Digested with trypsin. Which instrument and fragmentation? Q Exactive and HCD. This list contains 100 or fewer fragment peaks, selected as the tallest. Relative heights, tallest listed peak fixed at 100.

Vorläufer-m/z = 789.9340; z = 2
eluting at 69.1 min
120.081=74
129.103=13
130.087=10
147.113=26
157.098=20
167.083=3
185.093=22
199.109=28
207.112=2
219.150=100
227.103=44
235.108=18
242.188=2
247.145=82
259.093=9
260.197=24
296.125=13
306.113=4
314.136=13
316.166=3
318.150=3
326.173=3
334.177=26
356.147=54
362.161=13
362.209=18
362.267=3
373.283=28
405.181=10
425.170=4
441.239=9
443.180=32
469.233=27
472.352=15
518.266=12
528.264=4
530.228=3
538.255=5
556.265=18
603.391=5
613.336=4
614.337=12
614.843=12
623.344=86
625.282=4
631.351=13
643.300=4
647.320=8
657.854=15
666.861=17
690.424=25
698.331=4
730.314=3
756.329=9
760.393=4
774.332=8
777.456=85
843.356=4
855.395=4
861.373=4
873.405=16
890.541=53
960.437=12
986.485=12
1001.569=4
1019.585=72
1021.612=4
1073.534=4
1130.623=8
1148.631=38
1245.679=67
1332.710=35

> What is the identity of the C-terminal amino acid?
That is lysine (K).

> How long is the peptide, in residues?
14 residues long.

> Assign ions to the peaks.
F immonium at 120.08 | y1-H2O at 129.10 | y1-NH3 at 130.09 | y1 at 147.11 | SP-CO internal at 157.10 | SP-H2O internal at 167.08 | SP internal at 185.09 | PE-CO internal at 199.11 | FS-CO internal at 207.11 | a2 at 219.15 | PE internal at 227.10 | FS internal at 235.11 | y2-H2O at 242.19 | b2 at 247.15 | EE internal at 259.09 | y2 at 260.20 | SPE-H2O internal at 296.13 | SSM internal at 306.11 | SPE internal at 314.14 | b3-H2O at 316.17 | SMV internal at 318.15 | b3 at 334.18 | PEE internal at 356.15 | y3 at 373.28 | SSMV internal at 405.18 | SPEE internal at 443.18 | PEEI internal at 469.23 | y4 at 472.35 | PEEIS internal at 556.27 | y5 at 603.39 | y11-H2O^2 at 614.34 | y11-H2O^2 13C at 614.84 | y11^2 at 623.34 | PEEISS internal at 643.30 | y12-H2O^2 at 657.85 | y12^2 at 666.86 | y6 at 690.42 | y7 at 777.46 | y8 at 890.54 | y9-H2O at 1001.57 | y9 at 1019.59 | y10-H2O at 1130.62 | y10 at 1148.63 | y11 at 1245.68 | y12 at 1332.71

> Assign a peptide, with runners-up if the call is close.
VFSPEEISSMVLLK
Estimated confidence: near certain

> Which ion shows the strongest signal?
The peak at m/z 219.150 comes from a2, that is, the first 2 residues (VF), charge 1+, minus CO.